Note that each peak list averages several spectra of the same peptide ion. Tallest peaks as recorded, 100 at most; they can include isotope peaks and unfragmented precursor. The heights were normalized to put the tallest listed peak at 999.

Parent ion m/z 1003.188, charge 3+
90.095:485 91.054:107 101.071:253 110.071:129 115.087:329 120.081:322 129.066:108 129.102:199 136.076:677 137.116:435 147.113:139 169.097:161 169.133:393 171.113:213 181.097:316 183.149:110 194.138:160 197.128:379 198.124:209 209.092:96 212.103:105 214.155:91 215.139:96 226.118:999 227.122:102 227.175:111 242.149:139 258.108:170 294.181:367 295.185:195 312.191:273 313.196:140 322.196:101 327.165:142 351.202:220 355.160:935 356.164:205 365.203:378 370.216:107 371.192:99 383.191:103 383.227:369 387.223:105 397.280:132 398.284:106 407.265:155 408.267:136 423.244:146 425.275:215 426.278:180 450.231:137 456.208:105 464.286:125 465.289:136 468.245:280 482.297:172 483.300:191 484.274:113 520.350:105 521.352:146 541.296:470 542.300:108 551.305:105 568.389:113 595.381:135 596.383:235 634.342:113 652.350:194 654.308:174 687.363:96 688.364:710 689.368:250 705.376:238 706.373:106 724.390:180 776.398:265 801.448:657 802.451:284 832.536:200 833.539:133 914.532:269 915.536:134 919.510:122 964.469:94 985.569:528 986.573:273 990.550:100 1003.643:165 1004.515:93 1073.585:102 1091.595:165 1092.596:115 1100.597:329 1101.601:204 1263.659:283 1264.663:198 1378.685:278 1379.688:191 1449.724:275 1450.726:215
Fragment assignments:
y3 +PTR[Label:13C(6)15N(4)]	383.227
y4 +T	484.274
y5 +G	541.296
y6 +F	688.364
y7 +I	801.448
y8 +I	914.532
y9 +A	985.569
y10 +D	1100.597
y11 +Y	1263.659
y12 +D	1378.685
y13 +A	1449.724
b2 +AG	129.066
b4 +GK[Label:13C(6)15N(2)]	322.196
b5 +T	423.244
b6 +Q	551.305
b7 +T	652.350
b10 +APV	919.510
b11 +A	990.550
b12 +T	1091.595
b7-H2O	634.342
b8-H2O	705.376
b12-H2O	1073.585
a2	101.071
internal GK[Label:13C(6)15N(2)]T	295.185
internal TPQ	327.165
internal PQE	355.160
internal QEL	371.192
internal TPQE	456.208
internal PQEL	468.245
internal PQELAD	654.308
imm. F	120.081
imm. Y	136.076
internal PQE 13C	356.164
y5 13C	542.300
y6 13C	689.368
b8-H2O 13C	706.373
y7 13C	802.451
y8 13C	915.536
y9 13C	986.573
b12 13C	1092.596
y10 13C	1101.601
y11 13C	1264.663
y12 13C	1379.688
y13 13C	1450.726
Best hit: AGGK[Label:13C(6)15N(2)]TQTAPVATPQELADYDAIIFGTPTR[Label:13C(6)15N(4)] (99%)
Mods: a heavy SILAC label on K4 and a heavy SILAC label on R29
Molecular formula: C120[13C]12H209N29[15N]6O44

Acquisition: The sample was prepared from Escherichia coli. The fragmentation method was HCD.